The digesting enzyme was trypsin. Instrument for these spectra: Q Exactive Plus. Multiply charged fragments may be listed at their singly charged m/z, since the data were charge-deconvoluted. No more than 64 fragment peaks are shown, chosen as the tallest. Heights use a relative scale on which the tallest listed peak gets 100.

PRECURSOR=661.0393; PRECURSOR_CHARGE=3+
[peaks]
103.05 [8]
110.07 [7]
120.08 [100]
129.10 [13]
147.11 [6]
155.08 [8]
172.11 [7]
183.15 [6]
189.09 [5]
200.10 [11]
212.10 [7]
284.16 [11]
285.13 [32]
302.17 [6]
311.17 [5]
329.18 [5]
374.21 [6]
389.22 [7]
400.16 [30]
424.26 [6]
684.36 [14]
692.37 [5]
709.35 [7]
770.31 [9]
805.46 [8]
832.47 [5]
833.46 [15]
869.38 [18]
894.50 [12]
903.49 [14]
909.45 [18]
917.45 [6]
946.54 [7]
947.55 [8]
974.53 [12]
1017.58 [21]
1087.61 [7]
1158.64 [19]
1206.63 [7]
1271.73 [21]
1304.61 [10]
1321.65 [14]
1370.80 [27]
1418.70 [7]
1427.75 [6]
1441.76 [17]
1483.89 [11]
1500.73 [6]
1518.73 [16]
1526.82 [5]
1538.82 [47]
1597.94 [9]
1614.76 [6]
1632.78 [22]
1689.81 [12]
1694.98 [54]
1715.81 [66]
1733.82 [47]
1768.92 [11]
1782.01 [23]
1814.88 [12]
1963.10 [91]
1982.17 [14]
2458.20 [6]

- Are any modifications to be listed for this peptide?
  No, there is none to report.

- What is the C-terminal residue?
  Lysine, K.

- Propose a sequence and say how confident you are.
  QASPNIVIALAGNKADLASK (confident)

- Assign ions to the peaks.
  1694.98 (y17+) | 1370.80 (y14+) | 1782.01 (y18+) | 1271.73 (y13+) | 1158.64 (y12+) | 903.49 (y9+) | 129.10 (y1-H2O+) | 974.53 (y10+) | 1483.89 (y15+) | 200.10 (b2+) | 1597.94 (y16+) | 805.46 (b8-H2O+) | 1087.61 (y11+) | 172.11 (a2+) | 424.26 (int PNIV) | 147.11 (y1+) | 692.37 (b7-H2O+)

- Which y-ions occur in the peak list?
  y1, y9, y10, y11, y12, y13, y14, y15, y16, y17 and y18.

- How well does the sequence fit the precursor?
  The error is -2.2 ppm relative to the theoretical m/z of 661.0407.

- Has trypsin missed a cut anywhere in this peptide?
  1, located after K14.